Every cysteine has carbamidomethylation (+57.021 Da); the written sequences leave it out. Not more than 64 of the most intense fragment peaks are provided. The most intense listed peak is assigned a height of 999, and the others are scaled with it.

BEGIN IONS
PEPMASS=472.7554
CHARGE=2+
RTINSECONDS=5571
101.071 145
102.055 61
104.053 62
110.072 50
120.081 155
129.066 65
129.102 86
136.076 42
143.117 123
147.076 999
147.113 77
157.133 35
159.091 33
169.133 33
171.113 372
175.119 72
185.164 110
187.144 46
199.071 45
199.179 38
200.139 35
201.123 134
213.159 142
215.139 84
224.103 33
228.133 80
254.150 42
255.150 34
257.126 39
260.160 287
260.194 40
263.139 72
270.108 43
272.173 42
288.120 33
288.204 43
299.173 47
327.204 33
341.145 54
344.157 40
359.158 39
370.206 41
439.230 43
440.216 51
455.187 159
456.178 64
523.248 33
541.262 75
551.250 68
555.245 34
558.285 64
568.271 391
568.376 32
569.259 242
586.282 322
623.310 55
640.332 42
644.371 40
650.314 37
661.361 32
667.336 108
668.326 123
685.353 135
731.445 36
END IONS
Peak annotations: y2 147.076; y3 260.160; b3 288.120; b4 359.158; b6 586.282; b7 685.353; y2-18 129.066; b2-18 199.071; b3-18 270.108; b4-18 341.145; b5-18 455.187; b5-17 456.178; b6-18 568.271; b6-17 569.259; b7-18 667.336; b7-17 668.326; a1 102.055; a6 558.285; internal-LG-28 143.117; internal-LG 171.113; internal-IV-28 185.164; internal-NI-28 200.139; internal-IV 213.159; internal-NI 228.133; internal-AAN 257.126; internal-ANI 299.173; internal-NIV 327.204; internal-SAAN 344.157; internal-AANI 370.206
Sequence: ESAANIVLGA
Probability correct: 0.99
Modifications: none
Calculated mass: 943.4975 Da
Error: -1.3 ppm
Bond coverage: 5 of 9
Measured neutral mass: 943.496 Da

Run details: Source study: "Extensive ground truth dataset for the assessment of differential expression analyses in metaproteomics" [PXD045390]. Digestion of the proteins employed trypsin. Instrument: Orbitrap Exploris 480 (fragmentation by HCD).